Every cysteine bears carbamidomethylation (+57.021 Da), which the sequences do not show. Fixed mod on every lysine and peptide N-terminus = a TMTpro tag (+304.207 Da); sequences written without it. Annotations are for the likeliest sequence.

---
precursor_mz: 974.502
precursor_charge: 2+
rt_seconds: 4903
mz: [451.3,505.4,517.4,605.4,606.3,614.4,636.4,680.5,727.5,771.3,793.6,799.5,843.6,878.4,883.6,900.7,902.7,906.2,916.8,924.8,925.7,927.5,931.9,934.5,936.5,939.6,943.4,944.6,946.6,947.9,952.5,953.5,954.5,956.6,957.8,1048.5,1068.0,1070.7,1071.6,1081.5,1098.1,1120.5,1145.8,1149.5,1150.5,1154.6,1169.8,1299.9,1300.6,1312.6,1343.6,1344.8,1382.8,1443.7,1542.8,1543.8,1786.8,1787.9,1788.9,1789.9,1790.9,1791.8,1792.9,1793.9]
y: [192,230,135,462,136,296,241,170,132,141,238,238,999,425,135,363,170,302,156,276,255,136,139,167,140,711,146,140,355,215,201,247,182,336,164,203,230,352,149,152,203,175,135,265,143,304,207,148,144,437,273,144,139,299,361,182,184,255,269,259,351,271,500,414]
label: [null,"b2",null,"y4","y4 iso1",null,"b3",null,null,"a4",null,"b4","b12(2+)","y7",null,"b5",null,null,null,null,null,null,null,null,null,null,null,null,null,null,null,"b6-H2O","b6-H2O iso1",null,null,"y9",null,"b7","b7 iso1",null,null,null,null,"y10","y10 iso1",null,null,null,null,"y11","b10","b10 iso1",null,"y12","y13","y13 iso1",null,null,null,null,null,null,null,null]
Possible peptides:
1. TVMYTAVGSEWRPF, near certain, 99%
Chemical formula: C84[13C]7H135N19[15N]2O24S; Theoretical neutral mass: 1946.9885 Da; Intensity explained: 40%; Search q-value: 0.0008; Protein match: Mitochondrial chaperone BCS1 (BCS1L, Q9Y276); Residues: 166-179; Protein's organism: Homo sapiens; Observed mass: 1946.989 Da; Termini: one end was not made by the enzyme; Order not fixed by the main ion series: A6-V7, G8-E10, W11-R12, P13-F14

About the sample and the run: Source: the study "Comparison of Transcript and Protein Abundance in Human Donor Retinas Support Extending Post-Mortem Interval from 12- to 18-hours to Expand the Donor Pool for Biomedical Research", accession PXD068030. The sample under study is from Homo sapiens. Sample conditions: material: retina (macular punch inferior to fovea); mixed in multiplex: post-mortem interval 12 h and 18 h, 7 donors; fraction: high pH fraction 30% acetonitrile. Cleaved with trypsin. Setup: Orbitrap Eclipse, CID. Low-resolution MS/MS; allow 0.5 m/z on fragment masses.